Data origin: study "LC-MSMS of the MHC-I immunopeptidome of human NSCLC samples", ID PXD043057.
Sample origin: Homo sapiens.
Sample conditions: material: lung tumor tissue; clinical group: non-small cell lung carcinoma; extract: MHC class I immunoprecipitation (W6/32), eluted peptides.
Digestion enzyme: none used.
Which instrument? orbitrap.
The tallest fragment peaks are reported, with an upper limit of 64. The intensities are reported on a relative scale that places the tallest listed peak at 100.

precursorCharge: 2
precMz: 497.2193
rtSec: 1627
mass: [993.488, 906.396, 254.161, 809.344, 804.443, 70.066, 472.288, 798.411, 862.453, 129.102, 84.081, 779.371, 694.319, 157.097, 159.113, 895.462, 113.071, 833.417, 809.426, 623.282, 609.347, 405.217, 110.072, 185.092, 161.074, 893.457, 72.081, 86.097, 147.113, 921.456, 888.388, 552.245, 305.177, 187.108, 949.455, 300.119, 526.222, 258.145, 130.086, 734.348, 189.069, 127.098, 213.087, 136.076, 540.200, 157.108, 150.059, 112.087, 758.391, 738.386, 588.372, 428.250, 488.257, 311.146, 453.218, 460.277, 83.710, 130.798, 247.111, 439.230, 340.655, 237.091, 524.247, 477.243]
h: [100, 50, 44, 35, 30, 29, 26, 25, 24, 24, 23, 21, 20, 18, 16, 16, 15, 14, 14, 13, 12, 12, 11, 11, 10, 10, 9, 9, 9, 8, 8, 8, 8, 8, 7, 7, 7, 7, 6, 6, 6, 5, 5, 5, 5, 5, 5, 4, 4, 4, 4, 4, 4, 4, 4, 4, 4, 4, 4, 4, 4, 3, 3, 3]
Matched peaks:
150.059: y1 +M
237.091: y2 +S
623.282: y5 +TRE
694.319: y6 +A
809.344: y7 +D
906.396: y8 +P
185.092: b2 +SP
300.119: b3 +D
888.388: y8-H2O
157.097: a2
70.066: imm. P
112.087: imm. R-NH3
Best candidate: SPDATRESM
Probability: 0.99
Modified residues: none
Error: +0.7 ppm
Backbone bonds with an ion: 6 of 8
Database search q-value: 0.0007
Taxon: Homo sapiens
Measured neutral mass: 992.424 Da
Order not shown by the fragments: T5-E7